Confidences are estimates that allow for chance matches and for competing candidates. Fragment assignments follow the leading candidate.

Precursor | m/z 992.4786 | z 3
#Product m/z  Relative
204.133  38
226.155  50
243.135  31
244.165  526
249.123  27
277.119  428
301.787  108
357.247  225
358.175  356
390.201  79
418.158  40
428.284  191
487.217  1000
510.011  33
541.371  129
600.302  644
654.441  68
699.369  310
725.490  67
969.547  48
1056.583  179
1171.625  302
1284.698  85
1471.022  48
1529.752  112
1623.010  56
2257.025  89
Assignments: b4 at 487.217, b5 at 600.302, y2 at 244.165, internal-FE at 277.119, b3 at 358.175, b6 at 699.369, y11 at 1171.625, y3 at 357.247, y4 at 428.284, y10 at 1056.583, y5 at 541.371, y12 at 1284.698, internal-FEL at 390.201, y7 at 725.490, y2-H2O at 226.155, y9 at 969.547, internal-SSQD at 418.158, internal-EL at 243.135, internal-FE-CO at 249.123
Call: [Gln->pyro-Glu]-QVFELVQSC[Carbamidomethyl]ASSQDELDSDEALLALPK
Reliability: 99%
Modified residues: cyclisation to pyroglutamate on the N-terminus and carbamidomethylation on C9; Calculated mass: 2974.4117 Da; Precursor error: +0.7 ppm; Explained intensity: 90%; Cleavages seen: 13 of 26; Protein's organism: Sordaria macrospora

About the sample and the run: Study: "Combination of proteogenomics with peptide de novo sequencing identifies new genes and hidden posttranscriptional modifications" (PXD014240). The sample analysed here came from Sordaria macrospora. Conditions of this sample: strain: R19027 (wild type); genotype: wild type; genome: PRJNA391581; material: mycelium; time: 7 days; medium: BMM liquid medium; method: trypsin digestion, pH 8. Digest: trypsin.